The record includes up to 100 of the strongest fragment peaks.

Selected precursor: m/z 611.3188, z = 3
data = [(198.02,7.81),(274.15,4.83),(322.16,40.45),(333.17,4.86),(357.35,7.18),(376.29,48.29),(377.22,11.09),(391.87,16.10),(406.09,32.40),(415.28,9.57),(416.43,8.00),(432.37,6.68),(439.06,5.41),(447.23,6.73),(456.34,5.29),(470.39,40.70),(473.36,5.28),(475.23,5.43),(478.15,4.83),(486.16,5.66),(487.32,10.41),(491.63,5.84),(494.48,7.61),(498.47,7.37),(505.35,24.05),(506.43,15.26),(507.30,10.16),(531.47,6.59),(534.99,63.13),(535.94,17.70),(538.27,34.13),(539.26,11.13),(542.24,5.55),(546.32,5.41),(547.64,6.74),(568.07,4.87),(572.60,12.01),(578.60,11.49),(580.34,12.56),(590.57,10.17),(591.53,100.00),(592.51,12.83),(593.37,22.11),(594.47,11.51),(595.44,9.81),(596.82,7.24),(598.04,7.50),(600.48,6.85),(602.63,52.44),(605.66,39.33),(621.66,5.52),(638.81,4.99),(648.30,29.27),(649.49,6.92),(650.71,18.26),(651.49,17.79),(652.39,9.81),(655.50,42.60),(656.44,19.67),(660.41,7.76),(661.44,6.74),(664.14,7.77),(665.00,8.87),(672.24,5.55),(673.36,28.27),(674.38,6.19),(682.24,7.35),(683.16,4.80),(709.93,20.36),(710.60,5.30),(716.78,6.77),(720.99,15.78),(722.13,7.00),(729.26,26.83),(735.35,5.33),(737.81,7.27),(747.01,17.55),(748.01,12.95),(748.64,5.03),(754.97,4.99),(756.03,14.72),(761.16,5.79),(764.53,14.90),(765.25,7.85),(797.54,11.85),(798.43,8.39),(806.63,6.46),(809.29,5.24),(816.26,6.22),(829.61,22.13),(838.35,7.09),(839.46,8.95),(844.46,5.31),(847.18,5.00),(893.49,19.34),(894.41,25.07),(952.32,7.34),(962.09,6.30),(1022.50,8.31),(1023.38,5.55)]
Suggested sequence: (+229.16)-ISNEHEELISEFR
Match probability: 0.99
PTMs: a TMT 6/10/11-plex tag on the N-terminus | Calculated mass: 1830.9315 Da | Mass error: +1.7 ppm | Share of listed intensity explained: 37% | Backbone bonds with an ion: 8 of 12 | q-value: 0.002 | Observed mass: 1830.935 Da
Ion assignments: b8^2 = 591.53, b7^2 = 534.99, b6^2 = 470.39, y2 = 322.16, precursor-H2O^3 = 605.66, y4 = 538.27, b5^2 = 406.09, b4 = 673.36, b12^2 = 829.61, y7 = 893.49, b11-H2O^2 = 747.01, y6 = 764.53, b11^2 = 756.03, y9^2 = 580.34, y4 iso1 = 539.26, y8 = 1022.50, y7^2 = 447.23, b4 iso1 = 674.38, y8 iso1 = 1023.38

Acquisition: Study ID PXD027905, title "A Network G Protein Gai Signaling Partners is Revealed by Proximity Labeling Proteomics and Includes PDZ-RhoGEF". Derived from Homo sapiens. Protease used: trypsin. Acquisition details: instrument Orbitrap Fusion, fragmentation CID. Low-resolution MS/MS; allow 0.5 m/z on fragment masses.